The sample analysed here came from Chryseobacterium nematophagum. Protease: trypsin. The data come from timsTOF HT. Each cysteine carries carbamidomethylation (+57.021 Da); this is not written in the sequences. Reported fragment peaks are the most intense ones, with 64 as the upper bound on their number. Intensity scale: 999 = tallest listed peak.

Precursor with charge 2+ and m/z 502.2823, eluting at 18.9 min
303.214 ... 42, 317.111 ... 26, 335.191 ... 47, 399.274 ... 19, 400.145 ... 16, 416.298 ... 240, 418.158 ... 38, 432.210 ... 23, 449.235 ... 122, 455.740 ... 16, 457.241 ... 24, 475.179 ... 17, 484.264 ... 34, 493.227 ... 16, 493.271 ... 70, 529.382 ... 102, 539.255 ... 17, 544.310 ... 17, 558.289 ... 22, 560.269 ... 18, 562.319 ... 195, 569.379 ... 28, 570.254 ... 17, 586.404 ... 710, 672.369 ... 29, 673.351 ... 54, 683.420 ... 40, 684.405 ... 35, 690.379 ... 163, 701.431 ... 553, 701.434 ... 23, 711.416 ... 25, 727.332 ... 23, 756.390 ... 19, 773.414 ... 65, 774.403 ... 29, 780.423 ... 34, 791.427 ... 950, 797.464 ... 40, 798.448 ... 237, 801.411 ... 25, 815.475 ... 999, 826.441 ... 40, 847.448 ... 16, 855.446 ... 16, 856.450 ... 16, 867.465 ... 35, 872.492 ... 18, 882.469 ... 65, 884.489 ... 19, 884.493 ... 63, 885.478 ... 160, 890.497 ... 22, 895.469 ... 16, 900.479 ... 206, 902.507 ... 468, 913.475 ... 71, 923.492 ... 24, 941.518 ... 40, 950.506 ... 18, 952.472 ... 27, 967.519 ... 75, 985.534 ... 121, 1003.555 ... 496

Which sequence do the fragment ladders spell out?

The neutral mass calculated from the precursor m/z 502.2823 and charge 2+ is 1002.550 Da.

y ions: C-terminus first, starting mass water plus a proton (19.018):
y2 303.214: +284.196 = maybe K + R; order not shown
y3 416.298: +113.084 = L/I
y4 529.382: +113.084 = L/I
y5 586.404: +57.022 = G
y6 701.431: +115.027 = D
y7 815.475: +114.044 = N
y8 902.507: +87.032 = S
Step from the last y ion to MH+: 101.05 = T

b series | from N-terminus | start H+ (1.007):
b ion 418.158: +417.151 = a gap, not read here
b ion 475.179: +57.021 = G

Combined: TSNDGLL{284.196}. These steps give only the mass of each gap. Any L could be I.

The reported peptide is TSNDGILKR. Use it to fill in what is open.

Gap 284.196 -> KR (284.196)
Its calculated mass is 1002.546 Da, and the precursor gives 1002.550.

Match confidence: firm, 99%
Annotation: 303.21 is y2 +KR | 416.30 is y3 +L | 529.38 is y4 +I | 586.40 is y5 +G | 701.43 is y6 +D | 815.48 is y7 +N | 902.51 is y8 +S | 418.16 is b4 | 475.18 is b5 +G | 399.27 is y3-NH3 | 569.38 is y5-NH3 | 683.42 is y6-H2O | 684.41 is y6-NH3 | 797.46 is y7-H2O | 798.45 is y7-NH3 | 884.49 is y8-H2O | 885.48 is y8-NH3 | 400.15 is b4-H2O | 570.25 is b6-H2O | 493.27 is precursor-H2O^2 | 1003.56 is precursor | 317.11 is internal SND
Likely interfering peptide: NVTQINTSK (2+), giving 335.19 is y3 | 449.24 is y4 | 562.32 is y5 | 690.38 is y6 | 791.43 is y7 | 890.50 is y8